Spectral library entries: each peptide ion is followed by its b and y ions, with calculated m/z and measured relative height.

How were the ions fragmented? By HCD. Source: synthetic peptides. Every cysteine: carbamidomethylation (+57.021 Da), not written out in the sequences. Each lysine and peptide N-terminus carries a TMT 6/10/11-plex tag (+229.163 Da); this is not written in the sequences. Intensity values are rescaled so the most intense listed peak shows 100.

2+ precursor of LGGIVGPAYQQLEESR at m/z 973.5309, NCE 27
(669.450) 100 b5+, (570.381) 96 b4+, (343.254) 61 b1+, (262.151) 54 y2+, (1277.612) 50 y11+, (726.471) 45 b6+, (1376.680) 28 y12+, (457.297) 25 b3+
(391.194) 24 y3+, (1220.591) 22 y10+, (175.119) 18 y1+, (400.276) 18 b2+, (894.561) 14 b8+, (1603.807) 12 y15+, (1057.624) 11 b9+, (633.320) 8 y5+
(889.437) 8 y7+, (520.236) 7 y4+, (1185.683) 7 b10+, (761.379) 6 y6+, (1313.741) 4 b11+, (1426.826) 4 b12+, (1546.786) 4 y14+, (1555.868) 4 b13+
(639.310) 3 y11++, (1684.911) 3 b14+, (688.844) 2 y12++, (823.524) 2 b7+, (1123.538) 2 y9+

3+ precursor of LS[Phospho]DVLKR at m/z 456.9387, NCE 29
(372.768) 100 y4++, (430.282) 78 y5++, (323.234) 13 y3++, (343.254) 13 b1+, (175.119) 11 y1+, (625.280) 7 b3+, (597.849) 5 b6++, (266.692) 3 y2++
(724.348) 2 b4+

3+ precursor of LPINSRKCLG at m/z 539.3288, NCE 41
(637.366) 100 y9++, (343.254) 90 b1+, (553.391) 22 b3+, (706.412) 19 y4+, (1273.725) 10 y9+, (440.307) 8 b2+, (667.434) 8 b4+, (588.840) 5 y8++
(754.466) 5 b5+, (910.567) 5 b6+, (532.298) 4 y7++, (455.787) 3 b6++, (475.276) 3 y6++, (1063.588) 3 y7+, (1176.672) 3 y8+, (189.123) 2 y2+
(349.154) 2 y3+

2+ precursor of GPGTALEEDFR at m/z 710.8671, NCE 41
(322.187) 100 y2+, (175.119) 26 y1+, (613.351) 22 b5+, (287.192) 14 b1+, (542.314) 13 b4+, (726.435) 8 b6+, (1099.547) 8 b9+, (855.477) 7 b7+
(437.214) 5 y3+, (566.257) 5 y4+, (441.266) 4 b3+, (879.421) 3 y7+, (984.520) 3 b8+, (1134.543) 3 y10+, (808.384) 2 y6+, (1037.490) 2 y9+
(695.299) 1 y5+, (980.468) 1 y8+